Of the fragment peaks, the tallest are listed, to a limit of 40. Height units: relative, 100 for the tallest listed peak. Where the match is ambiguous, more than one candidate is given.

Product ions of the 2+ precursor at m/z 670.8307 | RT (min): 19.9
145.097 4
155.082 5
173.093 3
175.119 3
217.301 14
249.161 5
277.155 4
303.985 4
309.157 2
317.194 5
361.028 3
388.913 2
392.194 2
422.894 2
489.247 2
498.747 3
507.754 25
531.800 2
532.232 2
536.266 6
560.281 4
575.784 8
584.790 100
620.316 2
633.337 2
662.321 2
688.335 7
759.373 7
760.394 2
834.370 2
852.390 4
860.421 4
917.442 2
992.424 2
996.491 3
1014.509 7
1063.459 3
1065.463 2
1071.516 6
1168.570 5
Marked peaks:
y(13)^2	584.790
y(11)^2	507.754
y(13)-H2O^2	575.784
y(8)	759.373
y(11)	1014.509
y(7)	688.335
y(12)	1071.516
y(12)^2	536.266
y(13)	1168.570
y(3)	317.194
b(2)-H2O	155.082
y(6)	560.281
a(2)	145.097
y(9)	860.421
y(11)-H2O	996.491
y(11)-H2O^2	498.747
b(2)	173.093
y(1)	175.119
y(5)	489.247
y(10)	917.442
b(4)-H2O	309.157
y(14)^2	620.316
precursor-NH3^2	662.321
Interpretation: TAPGPGTAQAGDAAR, confident
Elemental formula: C54H89N19O21 | Monoisotopic mass: 1339.6480 Da | Precursor error: -0.9 ppm | Cleavages seen: 12 of 14 | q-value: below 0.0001

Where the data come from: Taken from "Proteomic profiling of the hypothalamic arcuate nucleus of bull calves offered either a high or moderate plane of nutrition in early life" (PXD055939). The sample was obtained from Bos taurus. Protease: trypsin. Acquisition details: instrument Q Exactive HF, fragmentation HCD.